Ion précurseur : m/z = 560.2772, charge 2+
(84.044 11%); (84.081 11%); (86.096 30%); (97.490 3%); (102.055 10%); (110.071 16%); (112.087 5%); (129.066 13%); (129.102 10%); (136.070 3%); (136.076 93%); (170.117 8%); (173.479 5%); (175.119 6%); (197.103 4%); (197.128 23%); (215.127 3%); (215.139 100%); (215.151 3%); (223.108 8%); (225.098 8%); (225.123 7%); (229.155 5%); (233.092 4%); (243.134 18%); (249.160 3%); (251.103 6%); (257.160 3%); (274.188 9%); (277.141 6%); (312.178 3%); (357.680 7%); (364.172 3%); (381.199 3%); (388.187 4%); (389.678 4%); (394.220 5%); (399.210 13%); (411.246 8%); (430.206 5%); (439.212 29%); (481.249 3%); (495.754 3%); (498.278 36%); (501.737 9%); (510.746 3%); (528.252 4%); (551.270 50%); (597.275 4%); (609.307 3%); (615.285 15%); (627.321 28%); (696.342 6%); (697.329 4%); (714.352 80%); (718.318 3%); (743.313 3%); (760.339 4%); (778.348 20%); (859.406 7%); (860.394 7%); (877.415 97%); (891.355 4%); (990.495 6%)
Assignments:
274.188 → y2
411.246 → y3
498.278 → y4
627.321 → y5
714.352 → y6
357.680 → y6++
877.415 → y7
439.212 → y7++
990.495 → y8
495.754 → y8++
243.134 → b2
501.737 → b8++
257.160 → y2-NH3
394.220 → y3-NH3
481.249 → y4-NH3
609.307 → y5-H2O
696.342 → y6-H2O
697.329 → y6-NH3
859.406 → y7-H2O
860.394 → y7-NH3
430.206 → y7-H2O++
225.123 → b2-H2O
388.187 → b3-H2O
102.055 → a1
215.139 → a2
551.270 → parent-H2O++
197.103 → internal SH-CO
223.108 → internal YS-CO
225.098 → internal SH
233.092 → internal YS-H2O
251.103 → internal YS
381.199 → internal SHR
84.044 → E-H2O immonium
86.096 → L/I immonium
110.071 → H immonium
112.087 → R-NH3 immonium
136.076 → Y immonium
Proposed peptide: EIYSESHRV
Est. probability: 0.99
Mass error: +3.8 ppm; Share of listed intensity explained: 80%; Bonds covered: 8 of 8; Source protein: RCC1-like G exchanging factor-like protein (RCC1L, Q96I51); Position in protein: 214-222

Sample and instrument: The sample was obtained from Homo sapiens. Conditions of this sample: run type: fraction series; strain: SK-N-MC expressing HLA-A*02:01; material: cells; health: Ewing sarcoma; treatment: interferon gamma; dose: 100 IU/mL; time: 24 h; extract: HLA class I peptides (bb7.2 immunoprecipitation); fraction: 1. No protease was added before measurement. Spectra were acquired by HCD fragmentation; the instrument was Orbitrap Fusion.